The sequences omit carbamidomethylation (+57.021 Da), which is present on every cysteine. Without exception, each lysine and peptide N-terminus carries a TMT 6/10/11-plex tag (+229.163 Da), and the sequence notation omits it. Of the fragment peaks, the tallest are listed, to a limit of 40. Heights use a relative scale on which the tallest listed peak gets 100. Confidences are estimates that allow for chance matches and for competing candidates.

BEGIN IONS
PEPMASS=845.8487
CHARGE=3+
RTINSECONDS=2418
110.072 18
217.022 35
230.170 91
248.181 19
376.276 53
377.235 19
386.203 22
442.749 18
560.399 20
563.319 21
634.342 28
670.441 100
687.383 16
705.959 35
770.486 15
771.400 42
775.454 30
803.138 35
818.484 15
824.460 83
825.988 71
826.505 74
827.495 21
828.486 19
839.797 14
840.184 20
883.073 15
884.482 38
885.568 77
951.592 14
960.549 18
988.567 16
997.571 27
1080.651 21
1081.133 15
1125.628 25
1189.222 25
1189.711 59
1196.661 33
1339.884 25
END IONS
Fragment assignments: 110.072 [immonium H]; 230.170 [intact tag]; 376.276 [y1]; 377.235 [b1]; 386.203 [b4^2]; 442.749 [b5^2]; 560.399 [y3]; 563.319 [b7^2]; 634.342 [b3]; 670.441 [y8^2]; 705.959 [y9^2]; 770.486 [y5-H2O]; 771.400 [b4]; 825.988 [b10^2]; 840.184 [prec-NH3^3]; 883.073 [y12^2]; 884.482 [b5]; 885.568 [y6]; 951.592 [y13^2]; 988.567 [b13^2]; 997.571 [b6]; 1080.651 [b15^2]; 1125.628 [b7]; 1196.661 [b8]; 1339.884 [y8]
Proposed peptide: FQEHIIQAPKPVEAIK
Assignment confidence: 0.99
Chemical formula: C110[13C]12H198N25[15N]3O29
Precursor mass error: +2.0 ppm
Matched intensity: 64%
Backbone bonds with an ion: 10 of 15
Neutral mass: 2534.524 Da

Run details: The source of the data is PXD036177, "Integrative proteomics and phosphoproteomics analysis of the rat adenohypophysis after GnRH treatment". The sample was prepared from Rattus norvegicus. Recorded for this sample: material: adenohypophysis; multiplexed conditions: negative control and GnRH (gonadorelin) treated. Digested with trypsin. Data were collected with HCD fragmentation on Q Exactive HF.